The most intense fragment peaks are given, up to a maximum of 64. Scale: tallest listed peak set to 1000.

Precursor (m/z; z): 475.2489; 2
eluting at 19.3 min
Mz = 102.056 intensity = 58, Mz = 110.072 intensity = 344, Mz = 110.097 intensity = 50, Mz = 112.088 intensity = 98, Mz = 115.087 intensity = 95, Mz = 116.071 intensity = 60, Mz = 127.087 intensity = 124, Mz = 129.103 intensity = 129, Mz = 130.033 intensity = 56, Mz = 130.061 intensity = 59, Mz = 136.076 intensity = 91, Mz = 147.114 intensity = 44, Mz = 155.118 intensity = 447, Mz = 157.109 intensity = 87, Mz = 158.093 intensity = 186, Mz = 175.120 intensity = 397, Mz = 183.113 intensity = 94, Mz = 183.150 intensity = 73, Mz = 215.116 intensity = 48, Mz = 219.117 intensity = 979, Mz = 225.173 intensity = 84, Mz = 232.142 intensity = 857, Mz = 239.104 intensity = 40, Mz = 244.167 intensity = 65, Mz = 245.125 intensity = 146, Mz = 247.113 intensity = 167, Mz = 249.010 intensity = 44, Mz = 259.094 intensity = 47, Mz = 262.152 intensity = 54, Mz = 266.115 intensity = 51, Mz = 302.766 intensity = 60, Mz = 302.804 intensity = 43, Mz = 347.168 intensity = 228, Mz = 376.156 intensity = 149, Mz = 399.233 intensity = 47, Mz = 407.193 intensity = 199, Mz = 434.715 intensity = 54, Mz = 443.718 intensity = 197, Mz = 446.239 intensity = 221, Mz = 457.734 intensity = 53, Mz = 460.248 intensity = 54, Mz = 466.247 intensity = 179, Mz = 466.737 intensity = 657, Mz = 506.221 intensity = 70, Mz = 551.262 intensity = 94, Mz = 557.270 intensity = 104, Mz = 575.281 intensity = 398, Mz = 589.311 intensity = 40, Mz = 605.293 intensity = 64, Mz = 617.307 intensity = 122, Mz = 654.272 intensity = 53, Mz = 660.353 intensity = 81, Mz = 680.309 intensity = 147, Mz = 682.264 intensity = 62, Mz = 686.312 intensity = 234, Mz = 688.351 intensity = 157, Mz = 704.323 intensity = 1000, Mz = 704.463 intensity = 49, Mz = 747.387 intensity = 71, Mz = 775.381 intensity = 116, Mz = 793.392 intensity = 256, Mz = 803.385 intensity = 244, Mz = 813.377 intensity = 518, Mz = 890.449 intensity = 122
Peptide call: RLESMASR (prob. 99%)
Precursor mass error: +2.3 ppm
Intensity explained: 27%
Backbone bonds with an ion: 6 of 7
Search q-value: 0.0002
Precursor neutral mass: 948.483 Da
Peaks accounted for: {"102.056": "imm(E)", "112.088": "imm(R-NH3)", "157.109": "y1-H2O", "158.093": "y1-NH3", "175.120": "y1", "245.125": "y2-NH3", "262.152": "y2", "399.233": "b3", "466.247": "parent-H2O++", "466.737": "parent-NH3++", "551.262": "y5", "589.311": "a5", "617.307": "b5", "660.353": "a6", "680.309": "y6", "688.351": "b6", "747.387": "a7", "775.381": "b7", "793.392": "y7"}
Probable second peptide in the scan: M(ox)VEEVDGR (2+), giving y2 232.142, b2 247.113, y3 347.168, b3 376.156, y4 446.239, y5 575.281, y6 704.323

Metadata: Species listed for the study: Mus musculus and Rattus norvegicus. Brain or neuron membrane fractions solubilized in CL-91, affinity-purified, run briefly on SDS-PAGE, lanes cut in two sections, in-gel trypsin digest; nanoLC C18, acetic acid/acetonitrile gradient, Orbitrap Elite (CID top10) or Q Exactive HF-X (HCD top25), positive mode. The protein sample was treated with trypsin for digestion. Dissociation method: HCD.